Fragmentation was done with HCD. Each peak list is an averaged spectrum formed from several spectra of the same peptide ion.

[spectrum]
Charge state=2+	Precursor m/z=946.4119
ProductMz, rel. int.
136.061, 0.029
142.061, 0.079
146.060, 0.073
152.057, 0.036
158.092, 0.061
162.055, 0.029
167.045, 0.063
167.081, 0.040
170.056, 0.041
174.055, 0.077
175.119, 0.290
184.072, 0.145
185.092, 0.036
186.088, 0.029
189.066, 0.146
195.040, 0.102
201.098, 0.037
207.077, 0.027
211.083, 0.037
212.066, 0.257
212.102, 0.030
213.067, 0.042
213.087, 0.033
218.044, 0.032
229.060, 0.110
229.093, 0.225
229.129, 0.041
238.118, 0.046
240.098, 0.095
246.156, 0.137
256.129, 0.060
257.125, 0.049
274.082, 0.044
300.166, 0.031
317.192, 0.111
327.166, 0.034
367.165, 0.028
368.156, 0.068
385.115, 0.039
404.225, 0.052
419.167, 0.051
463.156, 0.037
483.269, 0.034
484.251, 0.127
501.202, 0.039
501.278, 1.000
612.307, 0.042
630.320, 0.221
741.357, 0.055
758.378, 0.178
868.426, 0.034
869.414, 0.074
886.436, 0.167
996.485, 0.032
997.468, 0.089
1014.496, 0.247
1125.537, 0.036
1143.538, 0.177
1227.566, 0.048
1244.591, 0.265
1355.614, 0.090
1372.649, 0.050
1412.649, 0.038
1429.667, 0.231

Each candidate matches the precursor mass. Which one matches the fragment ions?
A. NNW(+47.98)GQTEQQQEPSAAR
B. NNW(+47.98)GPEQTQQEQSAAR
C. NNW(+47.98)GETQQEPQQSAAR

A, sequence NNW(+47.98)GQTEQQQEPSAAR. b and y ions with a match: 15 for A, 8 for B and 10 for C.

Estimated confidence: near certain, 99%
Explained peaks: 501.278 -> y5; 175.119 -> y1; 1244.591 -> y11; 212.066 -> b2-17; 1014.496 -> y9; 1429.667 -> y13; 229.093 -> b2; 630.320 -> y6; 758.378 -> y7; 1143.538 -> y10; 886.436 -> y8; 246.156 -> y2; 484.251 -> y5-17; 317.192 -> y3; 1355.614 -> y12-17; 997.468 -> y9-17; 869.414 -> y8-17; 158.092 -> y1-17; 256.129 -> int. PSA; 741.357 -> y7-17; 404.225 -> y4; 1372.649 -> y12; 257.125 -> int. QQ; 1227.566 -> y11-17; 238.118 -> int. PSA-18; 213.067 -> b2-17+i; 612.307 -> y6-18; 229.129 -> y2-17; 167.081 -> int. PS-18; 1412.649 -> y13-17; 463.156 -> b3; 201.098 -> a2; 211.083 -> b2-18; 185.092 -> int. PS; 1125.537 -> y10-18; 327.166 -> int. PSAA; 868.426 -> y8-18; 483.269 -> y5-18; 996.485 -> y9-18; 300.166 -> y3-17; 186.088 -> int. GQ